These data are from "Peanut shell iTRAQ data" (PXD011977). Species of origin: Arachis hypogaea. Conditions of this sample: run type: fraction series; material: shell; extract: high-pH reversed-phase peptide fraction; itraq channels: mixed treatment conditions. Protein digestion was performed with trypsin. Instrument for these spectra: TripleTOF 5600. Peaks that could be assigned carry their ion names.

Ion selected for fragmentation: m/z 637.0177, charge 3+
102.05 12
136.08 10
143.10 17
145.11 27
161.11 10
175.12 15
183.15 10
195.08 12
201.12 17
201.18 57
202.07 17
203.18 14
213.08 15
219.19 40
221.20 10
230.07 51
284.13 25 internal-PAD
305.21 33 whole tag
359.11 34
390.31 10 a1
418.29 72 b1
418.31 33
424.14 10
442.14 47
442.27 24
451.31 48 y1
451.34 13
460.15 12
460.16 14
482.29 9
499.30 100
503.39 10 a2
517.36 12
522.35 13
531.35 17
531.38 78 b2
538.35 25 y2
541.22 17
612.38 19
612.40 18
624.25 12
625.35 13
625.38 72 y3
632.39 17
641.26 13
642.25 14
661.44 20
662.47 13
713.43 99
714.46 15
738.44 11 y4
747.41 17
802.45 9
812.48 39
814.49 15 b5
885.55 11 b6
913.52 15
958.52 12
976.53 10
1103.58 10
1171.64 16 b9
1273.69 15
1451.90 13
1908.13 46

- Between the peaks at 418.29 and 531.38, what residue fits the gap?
  That is a gap of 113.09, so it matches leucine or isoleucine (L/I) (residue mass 113.08).

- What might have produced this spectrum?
  1. (itraq8)-LLPADAGNDLSSK(itraq8), probability 99%
Probably mixed in: (itraq8)-IVDDQTISVDGK(itraq8)PIK(itraq8) (4+, m/z 635.87): b2 517.36, b3 632.39, y3 661.44, b4 747.41, b6 976.53, y8 1451.90